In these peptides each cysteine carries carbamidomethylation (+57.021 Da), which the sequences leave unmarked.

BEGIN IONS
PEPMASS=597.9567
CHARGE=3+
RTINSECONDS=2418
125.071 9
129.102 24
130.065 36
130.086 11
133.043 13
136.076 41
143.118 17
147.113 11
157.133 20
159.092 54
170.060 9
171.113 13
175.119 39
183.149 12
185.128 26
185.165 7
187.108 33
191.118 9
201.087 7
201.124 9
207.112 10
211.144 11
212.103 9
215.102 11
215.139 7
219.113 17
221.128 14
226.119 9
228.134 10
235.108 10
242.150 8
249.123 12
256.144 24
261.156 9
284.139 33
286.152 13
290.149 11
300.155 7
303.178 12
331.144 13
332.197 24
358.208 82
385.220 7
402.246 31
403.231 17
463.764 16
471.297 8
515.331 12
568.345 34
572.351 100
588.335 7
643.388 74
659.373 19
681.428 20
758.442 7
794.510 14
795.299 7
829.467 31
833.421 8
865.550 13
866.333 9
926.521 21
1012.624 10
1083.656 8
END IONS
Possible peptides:
1. LGCFSDDAPWAGIVQR - high
Modified residues: only the fixed ones; Theoretical neutral mass: 1790.8410 Da; Cleavages seen: 11 of 15; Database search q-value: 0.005; Neutral mass: 1790.848 Da; Order not shown by the fragments: L1-G2, F4-D7
Assigned peaks:
immonium C(cam) 133.043
a2 143.118
immonium W 159.092
b2 171.113
y1 175.119
internal AGI 242.150
y2-17 286.152
y2 303.178
b3 331.144
y3-17 385.220
y3 402.246
y8^2 463.764
y4 515.331
y5 572.351
y6 643.388
b7 795.299
y7 829.467
b8 866.333
y8 926.521

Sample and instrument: The digestion used trypsin. The instrument in this experiment was Q Exactive; ions were fragmented by HCD.